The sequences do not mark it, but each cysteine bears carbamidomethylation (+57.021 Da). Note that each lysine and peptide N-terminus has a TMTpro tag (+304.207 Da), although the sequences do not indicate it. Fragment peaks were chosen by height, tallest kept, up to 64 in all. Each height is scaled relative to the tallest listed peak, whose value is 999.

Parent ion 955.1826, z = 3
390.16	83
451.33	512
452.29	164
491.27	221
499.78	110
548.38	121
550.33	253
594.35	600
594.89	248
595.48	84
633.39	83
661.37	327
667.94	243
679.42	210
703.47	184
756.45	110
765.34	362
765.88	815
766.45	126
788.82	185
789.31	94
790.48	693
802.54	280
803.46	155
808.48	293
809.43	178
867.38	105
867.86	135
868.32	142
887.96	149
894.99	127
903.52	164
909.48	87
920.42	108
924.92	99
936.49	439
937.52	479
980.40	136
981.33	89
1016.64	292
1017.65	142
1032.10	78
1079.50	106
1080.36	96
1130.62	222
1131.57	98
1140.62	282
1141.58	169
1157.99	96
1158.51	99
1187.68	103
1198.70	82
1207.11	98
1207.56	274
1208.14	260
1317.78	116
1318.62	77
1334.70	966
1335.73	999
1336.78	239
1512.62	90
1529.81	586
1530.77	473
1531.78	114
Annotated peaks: [(451.33, "y1"), (550.33, "y2"), (679.42, "y3"), (808.48, "y4"), (936.49, "y6"), (1140.62, "y8"), (1529.81, "y11"), (765.88, "y11²⁺"), (867.86, "y13²⁺"), (924.92, "y14²⁺"), (703.47, "b4"), (802.54, "b5"), (903.52, "b6"), (1016.64, "b7"), (1187.68, "b9"), (594.35, "b9²⁺"), (1334.70, "b10"), (667.94, "b10²⁺"), (1207.11, "b20²⁺"), (661.37, "y3-H2O"), (790.48, "y4-H2O"), (756.45, "y11-H2O²⁺"), (1317.78, "b10-NH3"), (1130.62, "y18²⁺ or b8"), (452.29, "y1 isotope"), (803.46, "b5 isotope"), (809.43, "y4 isotope"), (1017.65, "b7 isotope"), (1141.58, "y8 isotope"), (1318.62, "b10-NH3 isotope"), (1335.73, "b10 isotope"), (1530.77, "y11 isotope")]
Proposed sequence: GLEVVTLNGFPYEGFGAEEVK
Match confidence: 99%
PTMs: only the fixed ones
Chemical formula: C120[13C]14H205N25[15N]4O39
Calculated monoisotopic mass: 2862.5301 Da
Error: -1.4 ppm
Bonds covered: 13 of 20
Neutral mass: 2862.526 Da
Order not shown by the fragments: G1-V4, P11-E13, G14-F15, G16-A17

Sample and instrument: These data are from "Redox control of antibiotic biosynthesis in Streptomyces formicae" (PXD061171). The sample material stems from Streptomyces formicae. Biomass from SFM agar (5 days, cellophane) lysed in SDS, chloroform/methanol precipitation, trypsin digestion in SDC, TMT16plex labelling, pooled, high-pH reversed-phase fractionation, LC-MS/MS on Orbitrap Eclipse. The sample: material: whole-cell biomass; medium: SFM agar; time: 5 days growth. Protease: trypsin. Fragment spectra were generated by CID and measured on Orbitrap Eclipse. The fragment scans are low resolution (about ±0.5 m/z).